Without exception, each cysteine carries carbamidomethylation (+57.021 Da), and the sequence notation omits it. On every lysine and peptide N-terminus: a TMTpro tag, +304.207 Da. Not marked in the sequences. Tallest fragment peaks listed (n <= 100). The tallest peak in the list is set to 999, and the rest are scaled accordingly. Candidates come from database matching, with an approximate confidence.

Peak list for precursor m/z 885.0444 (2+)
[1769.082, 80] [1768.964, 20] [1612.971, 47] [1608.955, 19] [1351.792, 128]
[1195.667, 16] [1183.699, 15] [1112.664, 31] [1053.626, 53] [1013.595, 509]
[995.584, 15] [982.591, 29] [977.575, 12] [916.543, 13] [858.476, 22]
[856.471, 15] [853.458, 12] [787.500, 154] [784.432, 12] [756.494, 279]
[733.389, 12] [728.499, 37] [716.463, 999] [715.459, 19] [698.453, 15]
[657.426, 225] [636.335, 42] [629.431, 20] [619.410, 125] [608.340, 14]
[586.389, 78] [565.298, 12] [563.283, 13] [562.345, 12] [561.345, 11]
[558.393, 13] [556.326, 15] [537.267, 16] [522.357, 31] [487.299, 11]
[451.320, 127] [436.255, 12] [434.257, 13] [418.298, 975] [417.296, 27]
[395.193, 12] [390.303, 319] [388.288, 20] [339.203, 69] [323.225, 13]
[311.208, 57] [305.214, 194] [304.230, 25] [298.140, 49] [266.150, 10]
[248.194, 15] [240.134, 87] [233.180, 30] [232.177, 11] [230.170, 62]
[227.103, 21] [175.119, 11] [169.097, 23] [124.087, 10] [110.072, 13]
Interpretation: IPAAVPEAPPAK (confident)
Formula: C70[13C]14H139N15[15N]4O21
Calculated mass: 1768.0744 Da
Precursor mass error: -0.1 ppm
Explained intensity: 88%
Organism: Python bivittatus
Measured neutral mass: 1768.074 Da
Fragment ions: 169.097 = PA internal | 227.103 = PE internal | 240.134 = PAA internal | 266.150 = APP internal | 298.140 = PEA internal | 305.214 = cleaved tag | 339.203 = PAAV internal | 390.303 = a1+ | 395.193 = PEAP internal | 418.298 = b1+ | 436.255 = PAAVP internal | 451.320 = y1+ | 522.357 = y2+ | 558.393 = a3+ | 563.283 = PEAPPA internal | 565.298 = PAAVPE internal | 586.389 = b3+ | 619.410 = y3+ | 629.431 = a4+ | 657.426 = b4+ | 698.453 = y4-H2O+ | 716.463 = y4+ | 728.499 = a5+ | 756.494 = b5+ | 787.500 = y5+ | 916.543 = y6+ | 982.591 = b7+ | 995.584 = y7-H2O+ | 1013.595 = y7+ | 1053.626 = b8+ | 1112.664 = y8+ | 1183.699 = y9+ | 1351.792 = y11+ | 1769.082 = prec+

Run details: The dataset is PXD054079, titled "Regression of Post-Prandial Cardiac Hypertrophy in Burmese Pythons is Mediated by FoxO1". Organism of origin: Python bivittatus. The sample: material: heart ventricle tissue; mixed: pooled feeding timepoints (TMT multiplex). The protease used was trypsin. Recorded on Q Exactive HF-X. The peak lists were processed by MaxQuant, which moves fragments of known charge to their 1+ m/z.